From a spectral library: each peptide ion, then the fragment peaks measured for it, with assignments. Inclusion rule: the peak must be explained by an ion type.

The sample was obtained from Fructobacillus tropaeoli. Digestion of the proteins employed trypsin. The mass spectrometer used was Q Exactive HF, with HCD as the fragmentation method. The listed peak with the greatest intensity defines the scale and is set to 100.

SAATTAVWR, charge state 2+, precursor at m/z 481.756
(60.045, 12) a1
(72.081, 24) imm V
(74.061, 18) imm T
(115.087, 4) int(AA-CO)
(131.081, 100) a2
(141.065, 2) b2-H2O
(143.081, 3) int(AA)
(145.097, 9) int(AT-CO)
(155.081, 4) int(AT-H2O)
(158.092, 3) y1-NH3
(159.076, 98) b2
(159.091, 4) imm W
(173.092, 12) int(AT)
(175.119, 21) y1
(185.092, 20) int(TT-H2O)
(203.102, 2) int(TT)
(212.103, 3) b3-H2O
(226.118, 2) int(AAT-H2O)
(230.113, 19) b3
(244.130, 2) int(AAT)
(313.149, 5) b4-H2O
(331.161, 4) b4
(344.171, 10) y2-NH3
(361.197, 11) y2
(393.717, 3) y7-H2O++
(460.267, 16) y3
(531.304, 23) y4
(614.341, 2) y5-H2O
(632.352, 30) y5
(733.398, 20) y6
(786.419, 3) y7-H2O
(804.435, 13) y7
Reliability: 0.99

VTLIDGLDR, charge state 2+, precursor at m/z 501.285
(72.081, 87) imm V
(74.061, 5) imm T
(86.097, 100) imm L/I
(112.086, 1) imm R-NH3
(157.109, 2) y1-H2O
(158.092, 2) y1-NH3
(173.128, 37) a2
(175.119, 22) y1
(183.113, 23) b2-H2O
(187.144, 17) int(TL-CO)
(197.128, 2) int(TL-H2O)
(199.180, 20) int(LI-CO)
(201.124, 22) b2
(215.139, 9) int(TL)
(227.175, 4) int(LI)
(229.117, 2) int(ID)
(273.120, 4) y2-NH3
(286.138, 2) int(IDG)
(296.197, 26) b3-H2O
(314.206, 3) b3
(460.251, 38) y4
(558.250, 2) y5-NH3
(575.277, 36) y5
(688.361, 27) y6
(801.443, 10) y7
Reliability: 0.99

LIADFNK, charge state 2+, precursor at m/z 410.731
(84.081, 12) imm K-NH3
(86.097, 100) imm L/I
(87.056, 2) imm N
(88.040, 1) imm D
(120.081, 19) imm F
(129.102, 14) y1-H2O
(130.086, 4) y1-NH3
(147.113, 6) y1
(157.133, 3) int(IA-CO)
(185.129, 1) int(IA)
(187.072, 2) int(AD)
(199.180, 28) a2
(227.176, 4) b2
(235.108, 1) int(DF-CO)
(244.128, 2) y2-NH3
(261.154, 7) y2
(262.119, 2) int(FN)
(263.103, 1) int(DF)
(300.157, 1) int(IAD)
(334.141, 2) int(ADF)
(391.201, 2) y3-NH3
(408.223, 6) y3
(448.182, 1) int(ADFN)
(523.254, 2) y4
(594.287, 9) y5
(707.376, 1) y6
Reliability: 0.99